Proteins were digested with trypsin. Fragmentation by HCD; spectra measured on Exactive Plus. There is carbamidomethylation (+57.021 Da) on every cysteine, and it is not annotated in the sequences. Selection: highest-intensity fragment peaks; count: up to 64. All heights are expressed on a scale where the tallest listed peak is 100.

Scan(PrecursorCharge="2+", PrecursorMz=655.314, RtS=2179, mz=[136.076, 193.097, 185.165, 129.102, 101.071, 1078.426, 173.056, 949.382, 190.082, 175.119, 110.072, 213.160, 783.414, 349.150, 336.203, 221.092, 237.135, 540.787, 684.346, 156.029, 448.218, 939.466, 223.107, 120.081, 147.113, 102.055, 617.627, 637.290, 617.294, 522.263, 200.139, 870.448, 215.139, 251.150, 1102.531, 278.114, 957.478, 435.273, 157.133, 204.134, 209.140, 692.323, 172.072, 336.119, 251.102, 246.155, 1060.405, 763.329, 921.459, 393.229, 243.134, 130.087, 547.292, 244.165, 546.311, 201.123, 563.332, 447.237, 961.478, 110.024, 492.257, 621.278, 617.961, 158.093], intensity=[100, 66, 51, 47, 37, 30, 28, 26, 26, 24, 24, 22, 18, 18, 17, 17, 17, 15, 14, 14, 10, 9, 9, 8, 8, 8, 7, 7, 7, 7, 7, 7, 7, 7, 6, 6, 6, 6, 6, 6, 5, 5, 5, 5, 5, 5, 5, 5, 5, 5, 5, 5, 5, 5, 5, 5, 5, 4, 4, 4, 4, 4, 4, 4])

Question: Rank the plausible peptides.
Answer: GYQVVHVSSYNG, high

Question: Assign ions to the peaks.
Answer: 101.071 = immonium Q, 110.072 = immonium H, 136.076 = immonium Y, 172.072 = y2-H2O, 173.056 = y2-NH3, 190.082 = y2, 193.097 = a2, 209.140 = internal VH-CO, 221.092 = b2, 223.107 = internal SY-CO, 237.135 = internal VH, 251.102 = internal SY, 278.114 = internal YN, 336.119 = y3-NH3, 336.203 = internal VVH, 349.150 = b3, 435.273 = internal VVHV, 448.218 = b4, 547.292 = b5, 684.346 = b6, 763.329 = y7, 783.414 = b7, 870.448 = b8, 939.466 = b9-H2O, 957.478 = b9, 961.478 = y9, 1102.531 = b10-H2O